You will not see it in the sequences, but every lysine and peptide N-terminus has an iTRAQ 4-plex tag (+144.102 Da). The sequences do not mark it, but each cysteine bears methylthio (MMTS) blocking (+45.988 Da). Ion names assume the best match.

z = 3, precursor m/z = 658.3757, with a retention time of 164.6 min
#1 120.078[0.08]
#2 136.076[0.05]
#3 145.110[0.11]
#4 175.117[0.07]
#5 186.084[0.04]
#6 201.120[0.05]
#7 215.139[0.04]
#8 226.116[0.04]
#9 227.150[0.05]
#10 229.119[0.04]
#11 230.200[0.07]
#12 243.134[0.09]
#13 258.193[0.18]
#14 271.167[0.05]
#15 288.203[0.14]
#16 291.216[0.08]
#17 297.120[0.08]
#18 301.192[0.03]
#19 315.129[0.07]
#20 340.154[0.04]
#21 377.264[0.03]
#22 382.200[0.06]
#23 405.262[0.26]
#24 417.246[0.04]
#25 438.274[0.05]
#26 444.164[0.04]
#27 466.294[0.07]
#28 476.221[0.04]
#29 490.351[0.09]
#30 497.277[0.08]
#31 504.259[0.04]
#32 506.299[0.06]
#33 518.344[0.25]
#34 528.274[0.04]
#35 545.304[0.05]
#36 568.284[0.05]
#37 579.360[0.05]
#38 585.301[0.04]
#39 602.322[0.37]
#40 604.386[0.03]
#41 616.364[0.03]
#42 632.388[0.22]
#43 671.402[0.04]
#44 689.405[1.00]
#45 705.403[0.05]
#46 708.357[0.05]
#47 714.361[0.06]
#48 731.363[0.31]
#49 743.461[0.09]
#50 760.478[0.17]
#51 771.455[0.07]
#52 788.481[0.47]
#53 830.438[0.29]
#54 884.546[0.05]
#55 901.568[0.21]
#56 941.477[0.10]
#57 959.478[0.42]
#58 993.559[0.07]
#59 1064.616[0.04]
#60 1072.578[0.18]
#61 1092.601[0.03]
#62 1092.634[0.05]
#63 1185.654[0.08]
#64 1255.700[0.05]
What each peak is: y1 +R 175.117, y2 +L 288.203, y3 +E 417.246, y4 +Q 545.304, y5 +G 602.322, y6 +E 731.363, y7 +V 830.438, y8 +E 959.478, y9 +I 1072.578, y10 +L 1185.654, b1 +L 258.193, b2 +F 405.262, b3 +L 518.344, b4 +N 632.388, b5 +G 689.405, b6 +V 788.481, b7 +L 901.568, y4-NH3 528.274, y5-NH3 585.301, y8-H2O 941.477, b5-H2O 671.402, b6-NH3 771.455, b7-NH3 884.546, a1 230.200, a2 377.264, a3 490.351, a6 760.478, internal-IE-CO 215.139, internal-EV 229.119, internal-IE 243.134, internal-EGQ-H2O 297.120, internal-EGQ 315.129, imm. F 120.078, tag ion 145.110
Peptide: LFLNGVLIEVEGQELR (prob. 0.99)
Mods: only the fixed ones | Chemical formula: C87[13C]3H149N22[15N]O26 | Theoretical neutral mass: 1972.1115 Da | Error: -3.2 ppm | Matched intensity: 79% | Backbone bonds with an ion: 15 of 15

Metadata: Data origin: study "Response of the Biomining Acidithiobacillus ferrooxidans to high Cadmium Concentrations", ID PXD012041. The biological material was derived from Acidithiobacillus ferrooxidans ATCC 53993. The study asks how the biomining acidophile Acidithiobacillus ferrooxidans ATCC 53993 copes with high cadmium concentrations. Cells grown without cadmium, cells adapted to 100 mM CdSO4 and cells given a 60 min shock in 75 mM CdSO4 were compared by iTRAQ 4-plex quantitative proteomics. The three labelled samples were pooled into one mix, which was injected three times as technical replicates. Conditions of this sample: strain: ATCC 53993; material: cells; itraq mix: control (114), adapted to 100 mM CdSO4 (115), 60 min shock in 75 mM CdSO4 (116). Digest: trypsin. Acquired on TripleTOF 5600.